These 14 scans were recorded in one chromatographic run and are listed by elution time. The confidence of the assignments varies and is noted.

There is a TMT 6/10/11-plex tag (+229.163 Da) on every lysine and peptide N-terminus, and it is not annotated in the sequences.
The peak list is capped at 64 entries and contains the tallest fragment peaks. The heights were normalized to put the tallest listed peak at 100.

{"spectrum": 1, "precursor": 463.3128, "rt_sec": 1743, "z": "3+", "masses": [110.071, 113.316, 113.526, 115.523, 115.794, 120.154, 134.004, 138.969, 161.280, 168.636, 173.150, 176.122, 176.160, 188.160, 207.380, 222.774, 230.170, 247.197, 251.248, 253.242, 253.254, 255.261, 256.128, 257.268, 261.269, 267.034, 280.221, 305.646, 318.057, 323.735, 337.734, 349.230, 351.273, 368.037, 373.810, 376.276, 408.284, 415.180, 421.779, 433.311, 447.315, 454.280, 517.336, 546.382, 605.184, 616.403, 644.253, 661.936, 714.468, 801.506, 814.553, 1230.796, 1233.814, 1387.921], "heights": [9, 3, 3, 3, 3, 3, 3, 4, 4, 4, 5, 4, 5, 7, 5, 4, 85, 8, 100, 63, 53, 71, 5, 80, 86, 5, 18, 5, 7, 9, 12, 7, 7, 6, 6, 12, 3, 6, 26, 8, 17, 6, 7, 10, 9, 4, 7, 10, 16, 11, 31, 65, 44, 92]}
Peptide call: KSPAVAK, 80%; anything else, 20%
Neutral mass: 1386.917 Da
Fragment annotation: 1387.921 [parent], 230.170 [tag ion], 421.779 [b(4)++], 447.315 [y(2)], 714.468 [y(5)], 376.276 [y(1)], 337.734 [b(2)++], 801.506 [y(6)], 546.382 [y(3)], 349.230 [y(5)-NH3++]

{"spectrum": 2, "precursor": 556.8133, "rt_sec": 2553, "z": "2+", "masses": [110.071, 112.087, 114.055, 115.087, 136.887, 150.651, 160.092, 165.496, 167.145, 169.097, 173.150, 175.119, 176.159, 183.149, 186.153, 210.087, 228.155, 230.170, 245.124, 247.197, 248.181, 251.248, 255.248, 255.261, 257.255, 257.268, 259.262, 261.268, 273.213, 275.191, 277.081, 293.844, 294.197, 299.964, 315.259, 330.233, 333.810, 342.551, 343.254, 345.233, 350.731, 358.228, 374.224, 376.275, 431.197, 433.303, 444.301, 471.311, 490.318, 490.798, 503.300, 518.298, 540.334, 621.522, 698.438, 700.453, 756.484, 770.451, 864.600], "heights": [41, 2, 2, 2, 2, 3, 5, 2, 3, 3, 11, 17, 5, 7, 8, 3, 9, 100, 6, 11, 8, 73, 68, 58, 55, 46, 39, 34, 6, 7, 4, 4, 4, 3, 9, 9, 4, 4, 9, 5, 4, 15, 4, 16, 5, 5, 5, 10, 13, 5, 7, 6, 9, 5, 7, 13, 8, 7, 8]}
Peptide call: unidentified
Neutral mass: 1111.612 Da

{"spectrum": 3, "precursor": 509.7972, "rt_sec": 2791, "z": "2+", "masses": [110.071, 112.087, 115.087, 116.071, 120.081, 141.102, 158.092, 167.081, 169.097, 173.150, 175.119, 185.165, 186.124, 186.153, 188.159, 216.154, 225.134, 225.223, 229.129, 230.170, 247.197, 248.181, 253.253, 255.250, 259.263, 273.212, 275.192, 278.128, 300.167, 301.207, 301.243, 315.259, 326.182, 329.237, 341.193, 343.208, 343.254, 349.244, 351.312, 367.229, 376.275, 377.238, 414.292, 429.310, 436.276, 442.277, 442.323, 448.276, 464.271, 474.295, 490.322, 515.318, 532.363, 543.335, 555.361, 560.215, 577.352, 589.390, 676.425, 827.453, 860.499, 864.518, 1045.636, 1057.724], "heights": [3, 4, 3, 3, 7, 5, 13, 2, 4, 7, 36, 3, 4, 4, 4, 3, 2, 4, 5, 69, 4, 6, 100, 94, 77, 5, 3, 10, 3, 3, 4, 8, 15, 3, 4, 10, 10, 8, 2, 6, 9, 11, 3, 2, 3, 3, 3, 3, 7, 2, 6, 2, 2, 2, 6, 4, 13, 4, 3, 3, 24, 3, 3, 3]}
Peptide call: not identified
Neutral mass: 1017.580 Da

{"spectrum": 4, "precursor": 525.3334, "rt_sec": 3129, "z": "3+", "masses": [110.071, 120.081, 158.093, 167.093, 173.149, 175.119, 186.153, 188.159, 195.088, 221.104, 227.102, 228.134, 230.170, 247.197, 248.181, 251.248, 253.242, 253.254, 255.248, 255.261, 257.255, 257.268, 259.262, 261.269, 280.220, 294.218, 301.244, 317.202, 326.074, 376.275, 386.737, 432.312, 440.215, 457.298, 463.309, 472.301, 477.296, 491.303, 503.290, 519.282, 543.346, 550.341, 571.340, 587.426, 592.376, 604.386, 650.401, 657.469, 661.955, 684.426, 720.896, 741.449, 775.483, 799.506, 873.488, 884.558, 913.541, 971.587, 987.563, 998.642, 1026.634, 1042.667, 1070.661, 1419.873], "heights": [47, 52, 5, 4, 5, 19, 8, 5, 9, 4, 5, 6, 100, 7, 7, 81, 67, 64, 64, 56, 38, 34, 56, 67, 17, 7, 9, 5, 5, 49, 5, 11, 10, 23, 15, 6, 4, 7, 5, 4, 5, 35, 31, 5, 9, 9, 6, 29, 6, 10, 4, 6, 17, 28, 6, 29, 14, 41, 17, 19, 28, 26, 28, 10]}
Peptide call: KPDNIIIFR, 65%; anything else, 35%
Neutral mass: 1572.978 Da
Fragment annotation: 230.170 [tag ion], 120.081 [imm F], 1026.634 [b(5)], 799.506 [b(3)], 175.119 [y(1)], 998.642 [a(5)], 987.563 [y(8)], 775.483 [y(6)], 294.218 [b(1)++], 873.488 [y(7)-NH3], 587.426 [b(1)], 158.093 [y(1)-NH3]

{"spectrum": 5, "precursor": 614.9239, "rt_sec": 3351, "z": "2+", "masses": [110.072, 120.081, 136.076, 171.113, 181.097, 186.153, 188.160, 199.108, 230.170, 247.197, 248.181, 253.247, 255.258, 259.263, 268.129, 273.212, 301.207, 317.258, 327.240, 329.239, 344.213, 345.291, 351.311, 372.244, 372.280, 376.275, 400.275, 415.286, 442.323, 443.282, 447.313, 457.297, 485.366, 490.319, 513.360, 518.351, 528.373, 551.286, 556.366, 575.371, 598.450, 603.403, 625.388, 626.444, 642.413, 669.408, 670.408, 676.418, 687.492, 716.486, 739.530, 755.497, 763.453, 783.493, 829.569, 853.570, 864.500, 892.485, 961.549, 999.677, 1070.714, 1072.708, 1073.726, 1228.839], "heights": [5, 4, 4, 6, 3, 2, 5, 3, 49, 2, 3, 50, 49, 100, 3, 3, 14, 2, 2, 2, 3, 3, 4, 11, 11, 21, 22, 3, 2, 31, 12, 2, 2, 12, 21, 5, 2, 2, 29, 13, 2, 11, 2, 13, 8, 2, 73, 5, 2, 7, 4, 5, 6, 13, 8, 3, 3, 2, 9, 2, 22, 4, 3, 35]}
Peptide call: AVLLLNK, 30%; ALVLLNK, 15%; GIIINLK, 5%; anything else, 50%
Neutral mass: 1227.833 Da
Fragment annotation, taking the likeliest candidate: 230.170 [tag ion], 1228.839 [parent], 400.275 [b(2)], 513.360 [b(3)], 376.275 [y(1)], 301.207 [b(1)], 626.444 [b(4)], 490.319 [y(2)], 603.403 [y(3)], 372.280 [a(2)], 829.569 [y(5)], 716.486 [y(4)], 739.530 [b(5)], 415.286 [y(5)++], 273.212 [a(1)], 853.570 [b(6)], 598.450 [a(4)], 485.366 [a(3)]
Probably co-isolated: AAALNIVPTSTGAAK, 3+, precursor 615.04. Ions: 372.244 [b(2)], 443.282 [b(3)], 447.313 [y(2)], 518.351 [y(3)], 556.366 [b(4)], 575.371 [y(4)], 670.408 [b(5)], 676.418 [y(5)], 763.453 [y(6)], 783.493 [b(6)], 864.500 [y(7)], 961.549 [y(8)]

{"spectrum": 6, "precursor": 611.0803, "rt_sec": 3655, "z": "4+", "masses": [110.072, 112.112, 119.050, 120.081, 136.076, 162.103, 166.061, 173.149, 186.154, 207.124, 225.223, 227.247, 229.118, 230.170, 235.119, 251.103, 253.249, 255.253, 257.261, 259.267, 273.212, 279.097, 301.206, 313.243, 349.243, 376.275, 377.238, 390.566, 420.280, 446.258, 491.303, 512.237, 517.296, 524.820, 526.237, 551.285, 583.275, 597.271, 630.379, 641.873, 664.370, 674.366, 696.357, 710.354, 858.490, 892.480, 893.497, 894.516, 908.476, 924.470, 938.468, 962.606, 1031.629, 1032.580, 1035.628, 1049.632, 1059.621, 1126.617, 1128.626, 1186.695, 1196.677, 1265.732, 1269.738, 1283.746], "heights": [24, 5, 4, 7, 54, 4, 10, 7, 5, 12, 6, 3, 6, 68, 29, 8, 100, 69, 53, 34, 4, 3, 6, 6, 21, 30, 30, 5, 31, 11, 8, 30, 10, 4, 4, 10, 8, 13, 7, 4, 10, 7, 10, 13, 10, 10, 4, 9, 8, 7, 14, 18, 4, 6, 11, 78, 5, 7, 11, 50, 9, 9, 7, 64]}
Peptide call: not identified
Neutral mass: 2440.292 Da

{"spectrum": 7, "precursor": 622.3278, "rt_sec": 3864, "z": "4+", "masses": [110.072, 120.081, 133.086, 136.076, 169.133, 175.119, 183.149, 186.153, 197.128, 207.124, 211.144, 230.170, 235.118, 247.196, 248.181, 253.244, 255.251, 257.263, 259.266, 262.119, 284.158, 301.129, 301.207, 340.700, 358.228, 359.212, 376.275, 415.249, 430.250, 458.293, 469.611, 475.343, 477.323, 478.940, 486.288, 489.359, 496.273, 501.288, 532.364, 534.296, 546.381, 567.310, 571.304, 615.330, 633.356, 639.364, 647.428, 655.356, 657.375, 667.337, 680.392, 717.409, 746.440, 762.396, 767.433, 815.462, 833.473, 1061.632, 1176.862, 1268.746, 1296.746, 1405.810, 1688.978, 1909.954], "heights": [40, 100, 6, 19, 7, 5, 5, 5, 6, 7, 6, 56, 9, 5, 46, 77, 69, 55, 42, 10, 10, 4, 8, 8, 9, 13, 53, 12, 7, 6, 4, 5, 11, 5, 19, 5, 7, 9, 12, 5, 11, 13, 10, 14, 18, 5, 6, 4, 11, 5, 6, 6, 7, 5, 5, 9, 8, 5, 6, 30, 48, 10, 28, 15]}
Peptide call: none found
Neutral mass: 2485.282 Da

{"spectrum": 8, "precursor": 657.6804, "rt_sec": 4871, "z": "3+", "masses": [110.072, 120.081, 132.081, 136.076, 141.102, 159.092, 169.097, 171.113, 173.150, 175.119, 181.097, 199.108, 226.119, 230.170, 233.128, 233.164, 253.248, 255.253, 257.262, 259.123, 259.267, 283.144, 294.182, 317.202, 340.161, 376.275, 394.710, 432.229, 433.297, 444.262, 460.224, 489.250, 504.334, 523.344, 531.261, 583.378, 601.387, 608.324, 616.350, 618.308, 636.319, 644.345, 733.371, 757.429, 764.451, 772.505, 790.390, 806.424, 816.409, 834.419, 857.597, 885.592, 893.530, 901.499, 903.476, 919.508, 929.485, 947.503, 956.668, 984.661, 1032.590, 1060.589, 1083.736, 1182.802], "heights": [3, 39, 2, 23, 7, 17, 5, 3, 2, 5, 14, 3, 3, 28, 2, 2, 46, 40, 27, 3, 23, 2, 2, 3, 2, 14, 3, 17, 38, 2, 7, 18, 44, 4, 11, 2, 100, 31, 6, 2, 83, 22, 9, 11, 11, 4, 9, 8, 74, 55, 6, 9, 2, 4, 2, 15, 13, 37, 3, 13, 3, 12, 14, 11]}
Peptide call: no confident match
Neutral mass: 1970.019 Da
Part of the spectrum fits: SDGFPTLLFYPAGK, 3+, precursor 657.71. Ions: 376.275 [y(1)], 432.229 [b(2)], 433.297 [y(2)], 489.250 [b(3)], 504.334 [y(3)], 601.387 [y(4)], 636.319 [b(4)], 733.371 [b(5)], 764.451 [y(5)], 834.419 [b(6)], 947.503 [b(7)], 1060.589 [b(8)]

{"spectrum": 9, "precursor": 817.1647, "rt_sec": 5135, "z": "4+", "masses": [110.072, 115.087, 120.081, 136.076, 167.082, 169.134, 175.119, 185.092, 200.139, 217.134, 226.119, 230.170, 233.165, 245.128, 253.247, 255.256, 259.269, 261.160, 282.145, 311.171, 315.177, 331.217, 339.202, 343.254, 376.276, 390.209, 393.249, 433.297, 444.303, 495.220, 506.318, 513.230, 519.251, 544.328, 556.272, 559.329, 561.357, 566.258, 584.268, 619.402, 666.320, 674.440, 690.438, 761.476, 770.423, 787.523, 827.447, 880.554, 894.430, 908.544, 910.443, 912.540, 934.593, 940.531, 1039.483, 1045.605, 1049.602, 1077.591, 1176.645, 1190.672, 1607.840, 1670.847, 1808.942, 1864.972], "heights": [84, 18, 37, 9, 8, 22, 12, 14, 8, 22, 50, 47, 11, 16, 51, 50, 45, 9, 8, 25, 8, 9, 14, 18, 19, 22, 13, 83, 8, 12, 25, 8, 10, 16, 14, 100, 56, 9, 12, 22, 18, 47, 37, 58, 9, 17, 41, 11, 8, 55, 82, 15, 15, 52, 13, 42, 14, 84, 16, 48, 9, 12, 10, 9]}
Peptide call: no reliable match
Neutral mass: 3264.630 Da

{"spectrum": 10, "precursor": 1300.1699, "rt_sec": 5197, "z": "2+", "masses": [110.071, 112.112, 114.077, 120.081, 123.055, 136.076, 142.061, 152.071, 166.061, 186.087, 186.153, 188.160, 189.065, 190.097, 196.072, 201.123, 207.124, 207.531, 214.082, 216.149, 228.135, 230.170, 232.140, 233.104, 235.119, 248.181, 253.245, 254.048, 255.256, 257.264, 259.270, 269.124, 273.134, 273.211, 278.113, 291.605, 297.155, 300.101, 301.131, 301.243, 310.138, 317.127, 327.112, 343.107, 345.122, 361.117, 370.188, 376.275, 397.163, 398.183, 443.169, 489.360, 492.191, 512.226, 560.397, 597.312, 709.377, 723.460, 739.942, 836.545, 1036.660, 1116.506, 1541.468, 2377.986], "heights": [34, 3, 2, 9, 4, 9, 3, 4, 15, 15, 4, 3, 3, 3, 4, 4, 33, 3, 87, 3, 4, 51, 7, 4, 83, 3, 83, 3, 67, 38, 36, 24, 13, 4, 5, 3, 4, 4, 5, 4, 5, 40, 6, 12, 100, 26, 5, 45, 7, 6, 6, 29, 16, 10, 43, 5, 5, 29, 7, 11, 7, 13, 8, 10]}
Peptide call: unknown
Neutral mass: 2598.325 Da

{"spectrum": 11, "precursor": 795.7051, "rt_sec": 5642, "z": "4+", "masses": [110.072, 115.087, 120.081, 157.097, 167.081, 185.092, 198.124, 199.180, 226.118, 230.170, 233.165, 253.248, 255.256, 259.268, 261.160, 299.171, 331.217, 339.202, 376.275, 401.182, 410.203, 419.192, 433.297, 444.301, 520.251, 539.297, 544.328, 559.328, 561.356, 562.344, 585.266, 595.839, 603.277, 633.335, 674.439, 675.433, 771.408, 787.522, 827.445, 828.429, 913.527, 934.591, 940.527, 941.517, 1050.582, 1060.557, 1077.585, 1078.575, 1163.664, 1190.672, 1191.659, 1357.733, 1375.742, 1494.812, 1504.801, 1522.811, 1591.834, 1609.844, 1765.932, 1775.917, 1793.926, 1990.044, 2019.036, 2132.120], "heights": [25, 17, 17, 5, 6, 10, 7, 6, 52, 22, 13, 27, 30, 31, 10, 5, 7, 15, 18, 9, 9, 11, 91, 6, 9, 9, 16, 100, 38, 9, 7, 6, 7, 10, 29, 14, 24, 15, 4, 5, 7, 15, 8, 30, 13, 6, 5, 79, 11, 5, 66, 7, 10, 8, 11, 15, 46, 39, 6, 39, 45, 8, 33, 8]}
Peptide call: not identified
Neutral mass: 3178.791 Da
Part of the spectrum fits: TIDPNGLHLPSFSPSPQLIFIIQGK, 4+, precursor 795.21. Ions: 376.275 [y(1)], 433.297 [y(2)], 444.301 [b(2)], 559.328 [b(3)], 561.356 [y(3)], 674.439 [y(4)], 787.522 [y(5)], 827.445 [b(6)], 934.591 [y(6)], 940.527 [b(7)], 1077.585 [b(8)], 1190.672 [b(9)]

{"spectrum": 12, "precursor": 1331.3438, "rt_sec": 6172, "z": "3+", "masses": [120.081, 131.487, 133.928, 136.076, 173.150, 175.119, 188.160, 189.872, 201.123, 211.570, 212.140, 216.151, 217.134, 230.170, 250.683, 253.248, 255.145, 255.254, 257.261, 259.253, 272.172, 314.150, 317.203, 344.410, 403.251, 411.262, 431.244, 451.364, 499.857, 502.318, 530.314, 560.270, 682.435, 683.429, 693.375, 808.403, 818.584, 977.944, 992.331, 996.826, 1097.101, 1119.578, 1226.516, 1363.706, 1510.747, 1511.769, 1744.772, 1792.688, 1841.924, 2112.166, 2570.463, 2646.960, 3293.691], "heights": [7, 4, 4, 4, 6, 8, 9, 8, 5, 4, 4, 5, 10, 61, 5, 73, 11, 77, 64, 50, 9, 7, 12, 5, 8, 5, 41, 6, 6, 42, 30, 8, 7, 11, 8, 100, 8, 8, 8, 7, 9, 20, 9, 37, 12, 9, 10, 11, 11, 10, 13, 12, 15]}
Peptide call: unknown
Neutral mass: 3991.010 Da

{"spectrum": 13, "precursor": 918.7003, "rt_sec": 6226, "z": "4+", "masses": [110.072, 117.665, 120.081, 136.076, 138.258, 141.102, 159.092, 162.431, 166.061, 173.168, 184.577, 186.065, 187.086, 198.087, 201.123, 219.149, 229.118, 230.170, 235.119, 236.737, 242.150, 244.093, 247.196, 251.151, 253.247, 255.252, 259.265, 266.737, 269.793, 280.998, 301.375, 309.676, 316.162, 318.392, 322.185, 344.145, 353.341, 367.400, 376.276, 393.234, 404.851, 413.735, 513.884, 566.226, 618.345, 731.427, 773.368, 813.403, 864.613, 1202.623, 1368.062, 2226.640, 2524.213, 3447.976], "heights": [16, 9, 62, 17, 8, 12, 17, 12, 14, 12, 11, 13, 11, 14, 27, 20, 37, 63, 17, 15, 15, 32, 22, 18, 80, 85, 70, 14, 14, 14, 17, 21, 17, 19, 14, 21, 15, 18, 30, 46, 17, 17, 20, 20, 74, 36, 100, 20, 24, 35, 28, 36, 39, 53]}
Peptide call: no peptide assigned
Neutral mass: 3670.772 Da

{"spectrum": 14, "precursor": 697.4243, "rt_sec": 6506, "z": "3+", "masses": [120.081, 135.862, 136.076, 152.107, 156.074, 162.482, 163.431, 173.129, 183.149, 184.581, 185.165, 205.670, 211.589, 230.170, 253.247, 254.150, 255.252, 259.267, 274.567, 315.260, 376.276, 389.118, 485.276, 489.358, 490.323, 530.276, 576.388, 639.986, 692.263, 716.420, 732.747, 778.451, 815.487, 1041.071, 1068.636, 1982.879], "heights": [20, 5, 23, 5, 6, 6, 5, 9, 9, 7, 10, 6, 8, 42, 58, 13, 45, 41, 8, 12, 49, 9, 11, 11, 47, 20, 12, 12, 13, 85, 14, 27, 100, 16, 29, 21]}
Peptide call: LFPEVIASILSDSLK, 98%
Modified residues: only the fixed ones
Neutral mass: 2089.251 Da
Residues the ladder does not order: L1-F2, P3-E4, I6-L10, S11-D12
Fragment annotation: 815.487 [b(5)], 716.420 [b(4)], 376.276 [y(1)], 490.323 [b(2)], 230.170 [tag ion], 1068.636 [b(8)-H2O], 778.451 [y(5)], 120.081 [imm F], 315.260 [a(1)], 576.388 [y(3)], 489.358 [y(2)]

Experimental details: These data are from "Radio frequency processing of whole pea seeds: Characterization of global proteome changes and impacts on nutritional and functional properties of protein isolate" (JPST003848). In terms of species, the sample is from Lathyrus oleraceus subsp. oleraceus. Sample conditions: material: seed protein isolate. The proteins underwent trypsin digestion. Data were collected on Q Exactive.